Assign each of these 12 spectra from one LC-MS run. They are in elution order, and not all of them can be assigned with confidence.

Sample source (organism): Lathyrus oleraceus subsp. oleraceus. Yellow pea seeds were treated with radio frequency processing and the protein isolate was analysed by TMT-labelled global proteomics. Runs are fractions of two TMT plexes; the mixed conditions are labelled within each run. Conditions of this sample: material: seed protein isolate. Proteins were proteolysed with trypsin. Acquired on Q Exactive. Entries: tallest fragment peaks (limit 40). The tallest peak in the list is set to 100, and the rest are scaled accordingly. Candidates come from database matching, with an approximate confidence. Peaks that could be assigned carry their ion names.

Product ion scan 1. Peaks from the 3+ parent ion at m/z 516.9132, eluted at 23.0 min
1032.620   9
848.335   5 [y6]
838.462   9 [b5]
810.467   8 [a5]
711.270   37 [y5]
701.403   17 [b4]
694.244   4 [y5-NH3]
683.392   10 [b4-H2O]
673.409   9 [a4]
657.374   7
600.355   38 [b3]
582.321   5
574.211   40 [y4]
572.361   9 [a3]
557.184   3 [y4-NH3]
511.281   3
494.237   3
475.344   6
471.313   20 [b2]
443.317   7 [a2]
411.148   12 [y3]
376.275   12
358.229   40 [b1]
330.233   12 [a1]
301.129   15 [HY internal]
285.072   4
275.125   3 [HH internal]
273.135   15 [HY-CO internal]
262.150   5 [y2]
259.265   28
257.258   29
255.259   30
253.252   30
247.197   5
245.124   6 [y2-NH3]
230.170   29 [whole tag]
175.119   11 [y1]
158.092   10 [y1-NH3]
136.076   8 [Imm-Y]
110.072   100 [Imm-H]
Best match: [+229.1629]-QIETHHYC[+45.9877]SR
Probability: 90%

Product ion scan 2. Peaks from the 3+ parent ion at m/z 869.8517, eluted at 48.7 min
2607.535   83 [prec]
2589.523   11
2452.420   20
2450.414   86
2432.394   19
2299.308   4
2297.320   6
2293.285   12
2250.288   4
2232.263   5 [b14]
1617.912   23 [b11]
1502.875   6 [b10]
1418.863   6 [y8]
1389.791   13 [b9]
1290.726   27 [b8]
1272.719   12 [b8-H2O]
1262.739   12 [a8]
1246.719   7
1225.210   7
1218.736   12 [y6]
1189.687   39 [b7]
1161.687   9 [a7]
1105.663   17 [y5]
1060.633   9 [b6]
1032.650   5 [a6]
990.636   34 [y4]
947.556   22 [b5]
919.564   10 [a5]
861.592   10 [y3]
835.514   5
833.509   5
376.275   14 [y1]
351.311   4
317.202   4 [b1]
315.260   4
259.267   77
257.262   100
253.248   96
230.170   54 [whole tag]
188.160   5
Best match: (+229.16)-SSK(+229.16)GELETVLDEQK(+229.16)K(+229.16)
Probability: 99%
Calculated mass: 2606.5302 Da | Error: +1.2 ppm | Backbone bonds with an ion: 10 of 14 | Stretches of unproven order: S2-E5, Q13-K14

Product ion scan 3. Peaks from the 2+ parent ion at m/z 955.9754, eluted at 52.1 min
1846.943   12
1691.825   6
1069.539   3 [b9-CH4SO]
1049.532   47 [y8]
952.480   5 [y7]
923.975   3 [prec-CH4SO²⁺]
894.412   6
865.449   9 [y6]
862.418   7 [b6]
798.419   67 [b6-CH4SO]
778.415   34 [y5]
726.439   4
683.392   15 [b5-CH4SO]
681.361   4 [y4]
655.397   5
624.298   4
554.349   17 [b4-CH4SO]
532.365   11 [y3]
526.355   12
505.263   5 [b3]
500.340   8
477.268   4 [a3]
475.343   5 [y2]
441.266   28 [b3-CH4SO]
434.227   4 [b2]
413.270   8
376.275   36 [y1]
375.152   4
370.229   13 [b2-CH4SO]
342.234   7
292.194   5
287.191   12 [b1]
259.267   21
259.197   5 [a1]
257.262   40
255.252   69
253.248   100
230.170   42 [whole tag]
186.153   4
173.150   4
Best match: [+229.1629]-GM[+15.9949]AIEDPSSPC[+45.9877]GVK[+229.1629]
Probability: 90%

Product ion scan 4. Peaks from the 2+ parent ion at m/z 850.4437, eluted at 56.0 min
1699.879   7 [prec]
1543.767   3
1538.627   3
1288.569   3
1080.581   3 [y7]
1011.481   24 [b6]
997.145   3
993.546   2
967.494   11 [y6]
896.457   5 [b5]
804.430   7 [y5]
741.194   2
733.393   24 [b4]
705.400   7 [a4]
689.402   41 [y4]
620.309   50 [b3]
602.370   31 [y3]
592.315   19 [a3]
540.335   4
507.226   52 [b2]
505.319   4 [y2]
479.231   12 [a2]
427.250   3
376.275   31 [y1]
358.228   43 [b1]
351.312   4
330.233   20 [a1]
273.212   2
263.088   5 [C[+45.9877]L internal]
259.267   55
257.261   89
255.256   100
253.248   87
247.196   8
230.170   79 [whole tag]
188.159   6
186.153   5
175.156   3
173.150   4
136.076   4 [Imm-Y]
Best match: [+229.1629]-QC[+45.9877]LIYDSPEK[+229.1629]
Probability: 90%

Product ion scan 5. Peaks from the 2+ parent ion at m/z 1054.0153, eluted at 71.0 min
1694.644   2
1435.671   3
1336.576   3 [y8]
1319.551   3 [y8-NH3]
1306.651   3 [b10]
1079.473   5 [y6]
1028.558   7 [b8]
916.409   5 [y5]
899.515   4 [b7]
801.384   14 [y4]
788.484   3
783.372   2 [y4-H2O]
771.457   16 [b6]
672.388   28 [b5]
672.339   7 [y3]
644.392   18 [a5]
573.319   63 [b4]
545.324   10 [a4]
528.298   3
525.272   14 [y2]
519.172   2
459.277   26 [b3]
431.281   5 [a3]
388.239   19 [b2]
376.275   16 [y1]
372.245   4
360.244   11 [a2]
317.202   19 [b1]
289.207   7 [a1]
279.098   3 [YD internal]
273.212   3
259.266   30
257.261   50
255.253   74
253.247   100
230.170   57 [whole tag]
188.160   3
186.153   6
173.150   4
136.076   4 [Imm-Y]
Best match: [+229.1629]-SAANVVQEYDEFC[+45.9877]K[+229.1629]
Probability: 90%

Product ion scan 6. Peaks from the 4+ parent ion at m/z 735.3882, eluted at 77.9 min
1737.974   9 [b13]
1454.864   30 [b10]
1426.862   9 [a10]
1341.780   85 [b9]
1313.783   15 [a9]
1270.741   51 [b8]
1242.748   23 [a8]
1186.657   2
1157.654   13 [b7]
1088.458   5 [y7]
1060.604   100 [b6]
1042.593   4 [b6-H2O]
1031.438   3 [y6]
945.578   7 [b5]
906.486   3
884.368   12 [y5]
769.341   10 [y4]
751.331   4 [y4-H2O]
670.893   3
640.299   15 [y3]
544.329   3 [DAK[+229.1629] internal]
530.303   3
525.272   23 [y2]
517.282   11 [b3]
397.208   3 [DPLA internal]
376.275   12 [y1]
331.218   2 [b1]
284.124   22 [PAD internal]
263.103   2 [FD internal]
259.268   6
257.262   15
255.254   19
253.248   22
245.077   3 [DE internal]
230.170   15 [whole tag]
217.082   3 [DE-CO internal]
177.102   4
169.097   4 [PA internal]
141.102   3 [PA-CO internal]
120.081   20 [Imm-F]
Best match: [+229.1629]-TADAK[+229.1629]DPLAIPADLGFDEDC[+45.9877]K[+229.1629]
Probability: 90%

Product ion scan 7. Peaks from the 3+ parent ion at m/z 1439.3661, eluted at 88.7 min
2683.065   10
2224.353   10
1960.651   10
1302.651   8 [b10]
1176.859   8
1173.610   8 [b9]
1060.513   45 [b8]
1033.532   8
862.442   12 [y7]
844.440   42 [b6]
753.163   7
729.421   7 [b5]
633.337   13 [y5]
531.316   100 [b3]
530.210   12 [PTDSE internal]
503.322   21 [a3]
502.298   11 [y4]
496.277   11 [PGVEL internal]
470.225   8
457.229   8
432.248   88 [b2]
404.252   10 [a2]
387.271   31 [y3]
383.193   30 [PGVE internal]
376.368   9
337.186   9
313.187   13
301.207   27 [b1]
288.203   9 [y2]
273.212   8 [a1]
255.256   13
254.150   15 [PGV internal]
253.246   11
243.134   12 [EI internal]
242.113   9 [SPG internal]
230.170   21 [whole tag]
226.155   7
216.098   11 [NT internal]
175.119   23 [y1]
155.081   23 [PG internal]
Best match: (+229.16)-AMVPTDSEIENTNISPGVELVESSSSYQM(+15.99)LTQMDVLR
Probability: 90%
Calculated mass: 4315.0749 Da | Error: +0.4 ppm | Backbone bonds with an ion: 14 of 36 | Stretches of unproven order: P4-T5, S7-E8, N11-L30, T31-Q32

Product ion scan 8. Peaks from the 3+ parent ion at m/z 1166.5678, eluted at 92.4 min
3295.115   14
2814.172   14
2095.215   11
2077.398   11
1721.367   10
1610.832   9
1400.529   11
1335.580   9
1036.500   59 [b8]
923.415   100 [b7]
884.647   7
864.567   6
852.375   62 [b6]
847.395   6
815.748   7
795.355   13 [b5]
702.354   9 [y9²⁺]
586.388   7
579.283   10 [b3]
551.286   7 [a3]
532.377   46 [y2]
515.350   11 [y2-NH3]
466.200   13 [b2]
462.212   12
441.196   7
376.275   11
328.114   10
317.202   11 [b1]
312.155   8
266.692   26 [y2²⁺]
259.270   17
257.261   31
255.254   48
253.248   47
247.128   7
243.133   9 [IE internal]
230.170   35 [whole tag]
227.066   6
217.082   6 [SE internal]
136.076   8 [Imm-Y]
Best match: [+229.1629]-SC[+45.9877]ISEGAIIEDTLLMGADYYETEADK[+229.1629]R
Probability: 90%

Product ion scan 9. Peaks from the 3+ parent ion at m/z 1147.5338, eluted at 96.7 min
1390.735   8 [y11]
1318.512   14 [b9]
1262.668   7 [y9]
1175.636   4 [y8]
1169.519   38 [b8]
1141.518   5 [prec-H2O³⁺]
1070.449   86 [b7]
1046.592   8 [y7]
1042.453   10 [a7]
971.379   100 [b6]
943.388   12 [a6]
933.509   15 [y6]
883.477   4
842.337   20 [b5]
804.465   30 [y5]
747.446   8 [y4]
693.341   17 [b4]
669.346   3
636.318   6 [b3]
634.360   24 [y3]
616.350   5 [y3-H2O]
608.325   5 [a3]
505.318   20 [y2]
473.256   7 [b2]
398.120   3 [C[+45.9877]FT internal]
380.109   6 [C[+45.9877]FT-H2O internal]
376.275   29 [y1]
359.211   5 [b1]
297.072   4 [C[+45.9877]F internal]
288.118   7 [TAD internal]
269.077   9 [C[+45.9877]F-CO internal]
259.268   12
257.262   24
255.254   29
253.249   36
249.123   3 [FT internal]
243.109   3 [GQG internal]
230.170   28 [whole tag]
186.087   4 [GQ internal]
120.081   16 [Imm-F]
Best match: [+229.1629]-ENYGC[+45.9877]EVVC[+45.9877]FTADLGQGASELEGLEEK[+229.1629]
Probability: 90%

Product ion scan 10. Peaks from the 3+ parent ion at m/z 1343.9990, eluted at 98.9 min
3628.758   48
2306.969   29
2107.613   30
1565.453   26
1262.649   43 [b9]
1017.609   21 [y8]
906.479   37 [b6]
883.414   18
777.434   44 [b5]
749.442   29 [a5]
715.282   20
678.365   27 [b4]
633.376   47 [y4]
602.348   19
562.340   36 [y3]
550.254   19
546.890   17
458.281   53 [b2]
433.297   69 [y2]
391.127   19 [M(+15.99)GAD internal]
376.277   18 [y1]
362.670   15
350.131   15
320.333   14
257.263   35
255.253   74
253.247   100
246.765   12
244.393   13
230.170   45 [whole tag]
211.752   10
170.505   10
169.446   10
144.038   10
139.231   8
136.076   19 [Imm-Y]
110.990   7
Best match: (+229.16)-LDYGVELQDTVM(+15.99)M(+15.99)GADYYQTESEIASLLAEGK(+229.16)
Probability: 90%
Calculated mass: 4028.9528 Da | Error: +5.5 ppm | Backbone bonds with an ion: 10 of 31 | Stretches of unproven order: L1-D2, Y3-G4, L7-D9, T10-I24, A25-L28

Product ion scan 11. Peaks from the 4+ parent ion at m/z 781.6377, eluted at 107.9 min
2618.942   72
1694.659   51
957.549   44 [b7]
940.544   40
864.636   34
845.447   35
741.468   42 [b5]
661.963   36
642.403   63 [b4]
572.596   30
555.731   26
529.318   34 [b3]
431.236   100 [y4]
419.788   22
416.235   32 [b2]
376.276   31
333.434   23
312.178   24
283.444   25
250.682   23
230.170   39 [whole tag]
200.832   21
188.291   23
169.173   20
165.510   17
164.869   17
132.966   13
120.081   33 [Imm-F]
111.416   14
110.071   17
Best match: [+229.1629]-ADILVSELLGSFGDNELSPEC[+45.9877]LDGAQR
Probability: 60%
Alternative assignments: none of these [40%]

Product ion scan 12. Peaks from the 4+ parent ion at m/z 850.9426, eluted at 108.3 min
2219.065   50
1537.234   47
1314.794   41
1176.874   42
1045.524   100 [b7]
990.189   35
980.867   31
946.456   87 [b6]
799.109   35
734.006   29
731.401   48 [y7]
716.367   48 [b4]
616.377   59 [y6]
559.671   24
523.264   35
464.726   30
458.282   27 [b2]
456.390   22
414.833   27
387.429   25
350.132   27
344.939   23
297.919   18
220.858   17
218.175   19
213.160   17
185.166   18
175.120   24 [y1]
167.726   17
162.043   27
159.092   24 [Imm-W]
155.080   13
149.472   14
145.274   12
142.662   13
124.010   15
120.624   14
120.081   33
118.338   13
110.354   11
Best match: (+229.16)-IDEETEVLVLASDGLWDVVQNDDAVSIAR
Probability: 90%
Calculated mass: 3399.7248 Da | Error: +4.8 ppm | Backbone bonds with an ion: 7 of 28 | Stretches of unproven order: I1-D2, T5-E6, L8-D22, A24-A28